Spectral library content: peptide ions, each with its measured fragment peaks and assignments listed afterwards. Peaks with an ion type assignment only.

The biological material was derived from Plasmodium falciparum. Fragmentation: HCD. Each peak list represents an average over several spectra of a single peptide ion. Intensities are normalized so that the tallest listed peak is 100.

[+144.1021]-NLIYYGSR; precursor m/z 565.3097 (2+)
136.0763 74 imm. Y
145.1086 84 intact tag
158.0932 29 y1-NH3
175.1199 74 y1
227.1767 6 int(LI)
231.1586 20 a1
245.1258 12 y2-NH3
249.1612 7 int(IY-CO)
259.1540 100 b1
262.1527 6 y2
277.1559 11 int(IY)
299.1408 13 int(YY-CO)
302.1477 26 y3-NH3
319.1743 16 y3
327.1360 7 int(YY)
344.2441 19 a2
372.2390 87 b2
384.1579 6 int(YYG)
457.3287 15 a3
465.2120 25 y4-NH3
482.2389 33 y4
485.3239 52 b3
556.3034 6 prec-H2O(2+)
556.7982 8 prec-NH3(2+)
620.3934 6 a4
628.2772 19 y5-NH3
645.3035 99 y5
648.3878 23 b4
758.3887 62 y6
871.4728 62 y7
Confidence in the match: 0.99

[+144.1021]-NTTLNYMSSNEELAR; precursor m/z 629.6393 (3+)
136.0761 100 imm. Y
145.1084 9 intact tag
147.0768 3 int(SS-CO)
157.0610 2 int(SS-H2O)
158.0928 4 y1-NH3
175.0719 2 int(SS)
175.1194 24 y1
185.1291 1 int(LA)
191.0853 2 int(MS-CO)
202.0828 4 int(SN)
215.1398 3 int(TL)
216.0984 2 int(NE-CO)
219.0804 2 int(MS)
226.0831 2 int(NE-H2O)
228.1350 5 int(LN)
229.1302 4 y2-NH3
241.0829 1 int(EE-H2O)
243.1342 2 int(EL)
244.0936 6 int(NE)
246.1569 10 y2
250.1193 4 int(NY-CO)
259.0934 2 int(EE)
259.1532 8 b1
278.1144 2 int(NY)
331.1261 2 int(SNE)
332.2067 1 a2
342.2144 3 y3-NH3
355.1263 1 int(NEE-H2O)
359.2414 15 y3
360.2018 6 b2
373.1365 4 int(NEE)
418.1583 3 int(SSNE)
433.2542 2 a3
443.2389 17 b3-H2O
460.1687 2 int(SNEE)
461.2497 21 b3
470.2736 2 y4-H2O
486.2229 1 int(NEEL)
488.2845 18 y4
546.3385 5 a4
556.3240 11 b4-H2O
574.3349 23 b4
599.3172 4 y5-H2O
617.3277 13 y5
660.3842 6 a5
670.3636 3 b5-H2O
688.3775 93 b5
714.3451 5 y6-NH3
731.3718 15 y6
801.3790 3 y7-NH3
818.4036 22 y7
823.4475 9 a6
851.4416 30 b6
887.4256 5 y8-H2O
888.4117 9 y8-NH3
905.4356 70 y8
1018.4650 3 y9-H2O
1019.4545 4 y9-NH3
1036.4764 14 y9
1199.5389 2 y10
Confidence in the match: 0.99

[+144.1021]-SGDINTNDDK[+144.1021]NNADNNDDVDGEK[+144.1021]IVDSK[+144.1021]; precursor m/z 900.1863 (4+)
145.1085 21 intact tag
291.2136 30 y1
302.0977 12 int(DGE)
378.2498 100 y2
379.2485 12 y2 isotope
404.1931 52 b3
493.2763 13 y3
517.2737 12 b4
582.3513 67 y8(2+)
592.3401 23 y4
689.3965 14 y10(2+)
732.3664 15 b6
788.8729 25 b12(2+)
824.3940 15 b13(2+)
829.3837 14 b7-NH3
879.7653 13 y20(3+)
881.9058 28 b14(2+)
895.6819 23 prec-H2O(4+)
895.9299 38 prec-NH3(4+)
896.1848 52 prec-NH3(4+) isotope
961.4375 13 b8
977.6139 12 y6
1065.5150 17 y25(3+)
1074.1698 26 b26(3+)
1103.8363 11 y26(3+)
1110.9836 11 b18(2+)
Confidence in the match: 0.99

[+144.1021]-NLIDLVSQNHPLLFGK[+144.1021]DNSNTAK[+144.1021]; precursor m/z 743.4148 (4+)
110.0715 27 imm. H
145.1079 8 intact tag
183.1496 11 int(PL-CO)
199.1809 4 int(LI-CO)
201.1241 3 int(ID-CO)
211.1445 13 int(PL)
216.0982 4 int(SQ)
227.1760 4 int(LI)
229.1188 5 int(ID)
235.1196 4 int(HP)
252.1098 5 int(NH)
259.1536 14 b1
291.2160 19 y1
324.2287 4 int(PLL)
342.2028 7 int(LID)
344.2431 4 a2
362.2536 9 y2
372.2378 17 b2
441.2666 2 int(IDLV)
463.3015 6 y3
485.3230 14 b3
577.3456 5 y4
600.3487 35 b4
611.8380 11 y9(2+)
664.3779 5 y5
676.3659 2 y10-H2O(2+)
685.3718 23 y10(2+)
685.4386 3 a5
713.4343 31 b5
738.9116 11 prec-H2O(4+)
739.1600 20 prec-NH3(4+)
739.4108 31 prec-NH3(4+) isotope
739.6605 27 prec-NH3(4+) 2nd isotope
778.4196 12 y6
798.4562 14 y12(2+)
812.5038 19 b6
837.9780 6 y13-H2O(2+)
838.4719 10 y13-NH3(2+)
846.9823 100 y13(2+)
893.4486 6 y7
899.5357 5 b7
915.5203 8 y14(2+)
Confidence in the match: 0.99